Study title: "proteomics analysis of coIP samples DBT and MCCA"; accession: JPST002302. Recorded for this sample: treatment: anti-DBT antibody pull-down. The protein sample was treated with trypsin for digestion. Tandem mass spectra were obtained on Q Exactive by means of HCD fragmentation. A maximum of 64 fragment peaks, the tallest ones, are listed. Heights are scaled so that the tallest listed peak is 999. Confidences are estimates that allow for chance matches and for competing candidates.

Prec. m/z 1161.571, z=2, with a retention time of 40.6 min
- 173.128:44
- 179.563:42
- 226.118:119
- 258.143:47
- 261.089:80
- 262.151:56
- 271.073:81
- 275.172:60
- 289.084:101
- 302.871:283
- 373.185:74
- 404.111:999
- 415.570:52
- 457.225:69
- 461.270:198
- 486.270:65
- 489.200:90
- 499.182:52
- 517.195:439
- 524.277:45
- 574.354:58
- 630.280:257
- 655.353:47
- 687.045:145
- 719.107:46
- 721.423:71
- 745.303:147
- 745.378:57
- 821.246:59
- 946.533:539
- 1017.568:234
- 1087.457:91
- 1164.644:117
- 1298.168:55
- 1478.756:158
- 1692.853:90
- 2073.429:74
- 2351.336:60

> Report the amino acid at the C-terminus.
That is lysine (K).

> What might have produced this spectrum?
(+26)-DM(ox)DLIDVNEAFAPQFLSVQK
Estimated confidence: 0.90

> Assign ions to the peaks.
internal PQ 226.118
y2-NH3 258.143
a2 261.089
b2-H2O 271.073
y2 275.172
b2 289.084
internal PQF 373.185
b3 404.111
internal DLID 457.225
y4 461.270
internal PQFL 486.270
a4 489.200
b4-H2O 499.182
b4 517.195
y5 574.354
b5 630.280
y6 721.423
b6 745.303
y8 946.533
y9 1017.568
b9 1087.457
y10 1164.644
y13 1478.756
y15 1692.853

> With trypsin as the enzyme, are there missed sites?
Zero missed sites.

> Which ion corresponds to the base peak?
The peak at m/z 404.111 comes from b3, that is, the first 3 residues (DMD), charge 1+.

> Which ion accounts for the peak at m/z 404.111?
At m/z 404.111: b3, corresponding to the first 3 residues (DMD), charge 1+.